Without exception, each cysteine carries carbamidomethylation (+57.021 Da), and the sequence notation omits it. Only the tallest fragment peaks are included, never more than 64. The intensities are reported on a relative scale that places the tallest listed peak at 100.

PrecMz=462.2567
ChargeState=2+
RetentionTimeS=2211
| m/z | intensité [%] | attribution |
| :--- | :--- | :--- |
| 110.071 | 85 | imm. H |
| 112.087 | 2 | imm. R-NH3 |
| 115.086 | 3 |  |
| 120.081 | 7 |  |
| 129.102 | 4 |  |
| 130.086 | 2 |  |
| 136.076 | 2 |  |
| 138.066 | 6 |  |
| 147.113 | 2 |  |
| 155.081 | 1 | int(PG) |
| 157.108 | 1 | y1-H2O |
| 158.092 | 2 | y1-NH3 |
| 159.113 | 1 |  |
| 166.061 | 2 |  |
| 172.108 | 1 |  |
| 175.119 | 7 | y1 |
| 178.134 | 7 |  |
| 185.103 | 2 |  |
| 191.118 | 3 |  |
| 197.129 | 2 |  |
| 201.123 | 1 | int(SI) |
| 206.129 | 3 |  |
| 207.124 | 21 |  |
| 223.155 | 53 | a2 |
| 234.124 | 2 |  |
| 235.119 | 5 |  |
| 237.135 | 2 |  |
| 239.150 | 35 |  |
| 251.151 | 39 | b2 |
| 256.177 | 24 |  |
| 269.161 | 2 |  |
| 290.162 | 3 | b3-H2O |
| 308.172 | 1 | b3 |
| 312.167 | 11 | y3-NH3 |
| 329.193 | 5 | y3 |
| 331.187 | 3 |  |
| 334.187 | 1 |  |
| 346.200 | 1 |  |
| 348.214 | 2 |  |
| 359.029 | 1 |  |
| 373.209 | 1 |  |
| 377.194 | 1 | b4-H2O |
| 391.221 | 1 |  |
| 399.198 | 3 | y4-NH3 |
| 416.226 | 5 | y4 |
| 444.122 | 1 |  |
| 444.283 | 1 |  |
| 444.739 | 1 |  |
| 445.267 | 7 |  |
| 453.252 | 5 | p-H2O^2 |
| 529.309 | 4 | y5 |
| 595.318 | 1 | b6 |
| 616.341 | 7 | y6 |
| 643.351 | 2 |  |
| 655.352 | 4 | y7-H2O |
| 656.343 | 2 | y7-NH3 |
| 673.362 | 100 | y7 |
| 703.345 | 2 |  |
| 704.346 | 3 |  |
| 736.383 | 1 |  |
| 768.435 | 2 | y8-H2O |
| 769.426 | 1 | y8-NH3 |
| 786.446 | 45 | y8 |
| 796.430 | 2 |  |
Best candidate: HLGSISPGR
Match confidence: firm
Precursor error: +0.4 ppm; Explained intensity: 70%; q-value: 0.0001; From protein: Adenine deaminase (ade, A0A857DGX6); Protein positions: 339-347; Species: Dehalobacter restrictus; Observed mass: 922.499 Da

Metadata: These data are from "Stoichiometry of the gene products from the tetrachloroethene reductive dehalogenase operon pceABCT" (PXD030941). The material is from Dehalobacter restrictus. Proteins were proteolysed with trypsin. Spectra were acquired by HCD fragmentation; the instrument was Orbitrap Exploris 480.